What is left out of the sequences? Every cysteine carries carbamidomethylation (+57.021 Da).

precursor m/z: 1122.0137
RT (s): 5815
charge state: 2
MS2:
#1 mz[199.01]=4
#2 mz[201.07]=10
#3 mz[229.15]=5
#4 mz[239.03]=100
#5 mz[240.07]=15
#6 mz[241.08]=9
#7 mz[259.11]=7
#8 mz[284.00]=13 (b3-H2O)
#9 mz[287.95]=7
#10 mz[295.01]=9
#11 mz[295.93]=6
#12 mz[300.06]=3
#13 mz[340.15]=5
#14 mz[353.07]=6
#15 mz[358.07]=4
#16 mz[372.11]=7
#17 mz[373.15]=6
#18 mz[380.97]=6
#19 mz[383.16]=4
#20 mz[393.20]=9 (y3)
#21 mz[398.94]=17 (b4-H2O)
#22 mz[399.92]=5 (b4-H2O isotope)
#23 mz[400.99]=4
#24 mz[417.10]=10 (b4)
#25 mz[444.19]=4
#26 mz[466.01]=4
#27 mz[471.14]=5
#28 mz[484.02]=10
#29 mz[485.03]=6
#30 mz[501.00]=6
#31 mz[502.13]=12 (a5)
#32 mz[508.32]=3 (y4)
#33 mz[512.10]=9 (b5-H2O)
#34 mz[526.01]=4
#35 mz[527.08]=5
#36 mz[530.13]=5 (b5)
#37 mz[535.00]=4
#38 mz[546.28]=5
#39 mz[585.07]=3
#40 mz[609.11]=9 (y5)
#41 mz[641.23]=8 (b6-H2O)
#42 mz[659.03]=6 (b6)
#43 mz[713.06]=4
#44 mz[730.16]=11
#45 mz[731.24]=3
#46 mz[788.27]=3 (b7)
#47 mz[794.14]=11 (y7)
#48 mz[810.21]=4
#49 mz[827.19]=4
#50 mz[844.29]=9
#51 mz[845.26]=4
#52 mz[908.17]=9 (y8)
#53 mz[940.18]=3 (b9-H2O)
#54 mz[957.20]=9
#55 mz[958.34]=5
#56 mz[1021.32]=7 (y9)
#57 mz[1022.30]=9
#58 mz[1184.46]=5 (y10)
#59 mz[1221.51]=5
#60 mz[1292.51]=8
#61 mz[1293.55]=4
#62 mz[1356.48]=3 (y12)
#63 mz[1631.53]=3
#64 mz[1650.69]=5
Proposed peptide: EGDDIEEVATYINGQTDM[Oxidation]VK [high]
Precursor error: +8.1 ppm
Share of listed intensity explained: 29%
Bonds covered: 12 of 19
Precursor neutral mass: 2242.013 Da
Order taken from the database: E1-D4, A9-T10, G14-Q15, M18-K20

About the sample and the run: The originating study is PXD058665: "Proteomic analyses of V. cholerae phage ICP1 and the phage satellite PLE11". Organisms in this study: Vibrio cholerae O1 biovar El Tor str. N16961 and Vibrio phage ICP1_2006_E. Conditions of this sample: strain: ICP1_2006_Dha_E deltaCRISPR deltacas2-3; material: purified ICP1 virions; genotype: PLE-negative host; treatment: infection with ICP1_2006_Dha_E deltaCRISPR deltacas2-3 at MOI 2.5. The peptides come from proteins digested with trypsin. Spectra were acquired by HCD fragmentation; the instrument was Orbitrap Fusion Lumos. Expect fragment mass errors of up to 0.5 m/z.